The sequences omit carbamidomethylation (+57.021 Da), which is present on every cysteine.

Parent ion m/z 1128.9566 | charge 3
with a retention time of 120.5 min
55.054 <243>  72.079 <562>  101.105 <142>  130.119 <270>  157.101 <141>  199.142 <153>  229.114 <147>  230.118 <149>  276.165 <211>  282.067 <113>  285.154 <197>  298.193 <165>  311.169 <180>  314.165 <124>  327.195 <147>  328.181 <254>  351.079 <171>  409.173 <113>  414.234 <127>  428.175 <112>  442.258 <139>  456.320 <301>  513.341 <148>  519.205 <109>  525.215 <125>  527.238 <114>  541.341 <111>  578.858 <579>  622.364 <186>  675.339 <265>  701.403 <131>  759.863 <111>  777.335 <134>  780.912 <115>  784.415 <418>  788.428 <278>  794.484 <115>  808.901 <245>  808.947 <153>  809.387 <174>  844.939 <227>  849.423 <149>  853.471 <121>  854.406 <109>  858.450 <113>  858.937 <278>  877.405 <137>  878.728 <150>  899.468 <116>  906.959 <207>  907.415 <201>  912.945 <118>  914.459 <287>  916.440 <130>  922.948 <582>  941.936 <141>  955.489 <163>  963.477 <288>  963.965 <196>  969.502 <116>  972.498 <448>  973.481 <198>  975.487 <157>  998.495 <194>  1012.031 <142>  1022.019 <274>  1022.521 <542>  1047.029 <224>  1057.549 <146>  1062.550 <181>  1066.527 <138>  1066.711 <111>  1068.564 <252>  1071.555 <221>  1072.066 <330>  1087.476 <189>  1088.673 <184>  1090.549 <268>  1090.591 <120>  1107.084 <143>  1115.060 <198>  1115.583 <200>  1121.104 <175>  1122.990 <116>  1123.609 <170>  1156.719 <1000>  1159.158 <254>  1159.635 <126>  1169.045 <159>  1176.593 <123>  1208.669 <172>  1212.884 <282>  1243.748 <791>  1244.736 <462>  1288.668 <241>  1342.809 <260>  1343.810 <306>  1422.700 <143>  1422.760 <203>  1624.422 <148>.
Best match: IVNTLNEGQVPSQDVVEVVVSPPFVFLPLVK with a sodium ion in place of a proton (+21.982 Da) (unlocalised) - low
Fragment assignments: 72.079 = Imm-V, 285.154 = int. GQV, 456.320 = y4, 513.341 = a5, 541.341 = b5, 578.858 = y10++, 622.364 = y11++, 701.403 = int. PPFVFL, 784.415 = b7, 969.502 = b9, 1068.564 = b10, 1156.719 = y10, 1159.158 = y21++, 1208.669 = y22++, 1243.748 = y11, 1342.809 = y12, 1343.810 = y12 13C, 1422.760 = y26++

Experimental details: Source organism: Morus alba. Sample details: material: suspension culture cells; extract: total protein, phenol extraction, tryptic digest; time: 72 h. The digest was prepared with trypsin. Acquisition details: instrument 6550 iFunnel Q-TOF LC/MS, fragmentation CID.